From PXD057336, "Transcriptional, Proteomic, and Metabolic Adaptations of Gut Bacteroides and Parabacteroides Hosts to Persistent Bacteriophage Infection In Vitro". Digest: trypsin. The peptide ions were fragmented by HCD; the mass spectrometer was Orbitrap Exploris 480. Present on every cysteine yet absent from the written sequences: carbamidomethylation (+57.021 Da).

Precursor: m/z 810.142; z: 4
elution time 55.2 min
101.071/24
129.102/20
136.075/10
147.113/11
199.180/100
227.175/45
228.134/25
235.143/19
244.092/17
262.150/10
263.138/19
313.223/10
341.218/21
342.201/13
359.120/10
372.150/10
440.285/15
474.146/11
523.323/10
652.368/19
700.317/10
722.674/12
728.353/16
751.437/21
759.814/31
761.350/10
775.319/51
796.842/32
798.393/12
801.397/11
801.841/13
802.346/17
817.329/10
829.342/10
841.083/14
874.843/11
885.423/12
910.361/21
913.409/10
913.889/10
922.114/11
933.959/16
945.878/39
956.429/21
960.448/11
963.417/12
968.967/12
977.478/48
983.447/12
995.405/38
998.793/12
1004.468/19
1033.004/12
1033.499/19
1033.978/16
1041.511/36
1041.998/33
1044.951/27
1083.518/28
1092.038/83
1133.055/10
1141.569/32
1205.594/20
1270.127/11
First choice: LLDDQDQQVTQSSTRVEGDQNEVEFTKK (90%)
Modified residues: none
Theoretical neutral mass: 3236.5433 Da
Matched intensity: 54%
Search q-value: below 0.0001
Order not fixed by the main ion series: D4-D6, S13-E22, F25-K27
Ion assignments: 199.180: a2+ | 1092.038: y19++ | 977.478: y17++ | 227.175: b2+ | 1041.511: y18++ | 1141.569: y20++ | 1083.518: y19-NH3++ | 228.134: internal QV | 101.071: imm. Q | 751.437: y6+ | 956.429: b8+ | 129.102: y1-H2O+ | 1205.594: y21++ | 1004.468: y26+++ | 1033.499: y18-NH3++ iso1 | 652.368: y5+ | 244.092: internal DQ | 728.353: y19+++ | 933.959: y16++ | 342.201: b3+ | 1033.004: y18-NH3++ | 968.967: y17-NH3++ | 147.113: y1+ | 474.146: internal DDQD | 700.317: b6+ | 372.150: internal QDQ | 359.120: internal DDQ | 1133.055: y20-NH3++ | 523.323: y4+